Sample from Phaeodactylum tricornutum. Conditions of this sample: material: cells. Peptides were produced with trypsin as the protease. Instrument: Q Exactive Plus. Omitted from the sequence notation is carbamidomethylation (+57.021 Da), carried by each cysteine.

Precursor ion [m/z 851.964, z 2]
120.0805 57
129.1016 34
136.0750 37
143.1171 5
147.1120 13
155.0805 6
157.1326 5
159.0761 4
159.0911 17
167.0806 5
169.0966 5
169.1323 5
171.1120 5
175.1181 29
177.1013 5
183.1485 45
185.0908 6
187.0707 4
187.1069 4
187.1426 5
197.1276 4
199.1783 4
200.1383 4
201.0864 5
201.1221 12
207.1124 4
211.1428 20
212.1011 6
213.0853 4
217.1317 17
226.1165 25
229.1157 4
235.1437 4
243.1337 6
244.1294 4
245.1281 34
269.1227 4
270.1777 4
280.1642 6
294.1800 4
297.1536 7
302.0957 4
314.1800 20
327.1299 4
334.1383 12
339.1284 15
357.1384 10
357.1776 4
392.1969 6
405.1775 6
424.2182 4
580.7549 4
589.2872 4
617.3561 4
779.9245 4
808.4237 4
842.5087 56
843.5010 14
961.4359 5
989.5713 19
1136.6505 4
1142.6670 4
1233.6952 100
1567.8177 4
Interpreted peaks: 120.0805 is immonium F | 175.1181 is y1 | 226.1165 is internal AAT-18 | 244.1294 is internal AAT | 339.1284 is b4-18 | 357.1384 is b4 | 392.1969 is internal PFF | 617.3561 is y11^2 | 842.5087 is y8 | 989.5713 is y9 | 1136.6505 is y10 | 1233.6952 is y11
Sequence: DGSPIPFFPAATTILR
ID confidence: 0.90
PTMs: none | Elemental formula: C80H123N19O22 | Share of listed intensity explained: 42% | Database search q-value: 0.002 | Taxon: Phaeodactylum tricornutum | Observed mass: 1701.913 Da | Order taken from the database: D1-P4, P9-L15